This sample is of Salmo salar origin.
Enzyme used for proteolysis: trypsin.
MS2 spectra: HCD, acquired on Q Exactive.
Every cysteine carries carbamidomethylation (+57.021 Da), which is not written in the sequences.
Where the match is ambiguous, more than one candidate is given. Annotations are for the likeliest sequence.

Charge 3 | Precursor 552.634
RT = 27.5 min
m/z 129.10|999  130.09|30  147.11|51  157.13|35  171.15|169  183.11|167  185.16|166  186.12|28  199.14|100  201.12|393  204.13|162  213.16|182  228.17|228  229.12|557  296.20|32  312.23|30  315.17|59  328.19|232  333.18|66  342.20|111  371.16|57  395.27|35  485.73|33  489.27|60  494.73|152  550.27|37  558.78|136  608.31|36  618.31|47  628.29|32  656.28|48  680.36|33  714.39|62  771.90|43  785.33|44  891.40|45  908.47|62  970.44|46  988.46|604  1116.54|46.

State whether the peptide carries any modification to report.
No modification to report.

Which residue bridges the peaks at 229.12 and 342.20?
Gap: 113.08 | Match: leucine or isoleucine (L/I) | Residue mass: 113.08

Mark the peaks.
y1	147.11
y2	204.13
y3	333.18
y5	489.27
y6	618.31
y9	891.40
y10	988.46
y10^2+	494.73
y11	1116.54
y11^2+	558.78
y12^2+	608.31
y14^2+	714.39
y15^2+	771.90
b2	229.12
b3	342.20
y1-H2O	129.10
y1-NH3	130.09
y2-H2O	186.12
y3-H2O	315.17
y10-H2O	970.44
y10-H2O^2+	485.73
y11-NH3^2+	550.27
a2	201.12
internal-VV-CO	171.15
internal-LV-CO	185.16
internal-VV	199.14
internal-LV	213.16
internal-VK	228.17
internal-LVV	312.23
internal-DLV	328.19
internal-PGTD	371.16

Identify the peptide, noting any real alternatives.
IDLVVKPGTDEGVEGK (confident)

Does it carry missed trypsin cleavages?
None were missed.

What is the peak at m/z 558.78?
The peak at m/z 558.78 is assigned to y11^2+, which represents the last 11 residues (KPGTDEGVEGK), charge 2+.

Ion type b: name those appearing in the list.
b2 and b3.